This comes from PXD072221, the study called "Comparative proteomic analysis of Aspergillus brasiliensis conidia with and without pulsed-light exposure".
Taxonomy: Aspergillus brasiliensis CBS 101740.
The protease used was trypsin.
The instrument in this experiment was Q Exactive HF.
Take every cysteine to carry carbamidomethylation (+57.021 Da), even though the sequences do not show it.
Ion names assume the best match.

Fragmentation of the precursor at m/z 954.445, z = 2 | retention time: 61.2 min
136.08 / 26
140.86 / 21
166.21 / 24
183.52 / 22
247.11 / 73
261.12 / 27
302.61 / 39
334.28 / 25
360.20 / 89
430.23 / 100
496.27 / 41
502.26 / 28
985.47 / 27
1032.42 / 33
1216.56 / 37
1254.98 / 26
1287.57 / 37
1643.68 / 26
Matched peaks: 1287.57: y(12) | 1216.56: y(11) | 1032.42: y(9) | 502.26: y(4) | 136.08: Y immonium
Proposed sequence: LSAYWAAIGDENDTPER
P(correct): 90%
PTMs: none
Molecular formula: C83H122N22O30
Intensity explained: 23%
Cleavages seen: 4 of 16
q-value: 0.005
Source protein: L-tyrosine decarboxylase C-terminal domain-containing protein (ASPBRDRAFT_71362, A0A1L9V2J7)
Protein's organism: Aspergillus brasiliensis
Precursor neutral mass: 1906.875 Da
Order not shown by the fragments: L1-W5, A7-I8, G9-D13, T14-R17